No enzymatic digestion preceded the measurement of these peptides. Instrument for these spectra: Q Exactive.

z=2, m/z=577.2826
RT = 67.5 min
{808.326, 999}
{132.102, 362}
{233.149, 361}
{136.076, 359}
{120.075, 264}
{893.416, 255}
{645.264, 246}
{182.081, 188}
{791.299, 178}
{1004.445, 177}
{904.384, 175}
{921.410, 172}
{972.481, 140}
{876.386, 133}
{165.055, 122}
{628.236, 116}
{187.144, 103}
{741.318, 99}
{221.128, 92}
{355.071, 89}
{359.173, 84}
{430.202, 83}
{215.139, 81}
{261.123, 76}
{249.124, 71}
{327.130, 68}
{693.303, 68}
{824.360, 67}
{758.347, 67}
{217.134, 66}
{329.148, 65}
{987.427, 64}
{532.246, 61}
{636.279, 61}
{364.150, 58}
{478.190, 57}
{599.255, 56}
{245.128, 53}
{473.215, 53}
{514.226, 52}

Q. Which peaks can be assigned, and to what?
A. 132.102 is y1, 233.149 is y2, 261.123 is b2, 636.279 is b5, 693.303 is b6, 808.326 is b7, 921.410 is b8, 215.139 is y2-H2O, 972.481 is y9-H2O, 791.299 is b7-NH3, 904.384 is b8-NH3, 1004.445 is b9-H2O, 893.416 is a8, 217.134 is int. PF-CO, 245.128 is int. PF, 359.173 is int. PFN, 473.215 is int. PFNN, 645.264 is int. PFNNGD, 136.076 is Imm-Y

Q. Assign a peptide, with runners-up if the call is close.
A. {"YPFNNGDLTI": 0.99}